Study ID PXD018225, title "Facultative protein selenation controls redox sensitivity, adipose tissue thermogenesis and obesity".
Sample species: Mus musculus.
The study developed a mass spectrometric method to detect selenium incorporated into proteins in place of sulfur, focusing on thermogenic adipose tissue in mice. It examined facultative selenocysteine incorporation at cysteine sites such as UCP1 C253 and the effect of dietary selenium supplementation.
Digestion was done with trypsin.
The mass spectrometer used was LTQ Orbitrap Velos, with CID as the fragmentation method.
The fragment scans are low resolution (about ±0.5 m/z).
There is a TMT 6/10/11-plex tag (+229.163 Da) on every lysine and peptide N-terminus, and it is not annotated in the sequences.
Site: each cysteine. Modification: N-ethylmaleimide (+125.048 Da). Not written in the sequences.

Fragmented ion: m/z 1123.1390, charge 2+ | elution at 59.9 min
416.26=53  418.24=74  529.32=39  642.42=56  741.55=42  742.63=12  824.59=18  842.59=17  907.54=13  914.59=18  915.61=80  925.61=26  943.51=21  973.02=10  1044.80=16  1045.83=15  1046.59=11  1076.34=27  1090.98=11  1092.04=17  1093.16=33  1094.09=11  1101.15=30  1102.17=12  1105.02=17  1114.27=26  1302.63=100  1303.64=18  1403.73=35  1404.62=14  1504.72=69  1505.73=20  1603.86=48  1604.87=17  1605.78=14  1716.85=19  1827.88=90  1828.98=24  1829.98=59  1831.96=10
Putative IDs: {"ADLIVTTPEKWDGVSR": 0.99}
Modified residues: only the fixed ones
Molecular formula: C95[13C]8H167N23[15N]2O30
Monoisotopic mass: 2244.2520 Da
Precursor error: +5.1 ppm
Taxon: Mus musculus
Precursor neutral mass: 2244.263 Da
Identified fragments: b2 at 416.26 | y4 at 418.24 | b3 at 529.32 | b4 at 642.42 | b5 at 741.55 | b5 isotope at 742.63 | b6-H2O at 824.59 | b6 at 842.59 | b12++ at 914.59 | y14++ at 915.61 | b7-H2O at 925.61 | b7 at 943.51 | y15++ at 973.02 | p-H2O++ at 1114.27 | y9 at 1302.63 | y9 isotope at 1303.64 | y10 at 1403.73 | y10 isotope at 1404.62 | y11 at 1504.72 | y11 isotope at 1505.73 | y12 at 1603.86 | y12 isotope at 1604.87 | y13 at 1716.85 | b12 at 1827.88 | b12 isotope at 1828.98 | y14 at 1829.98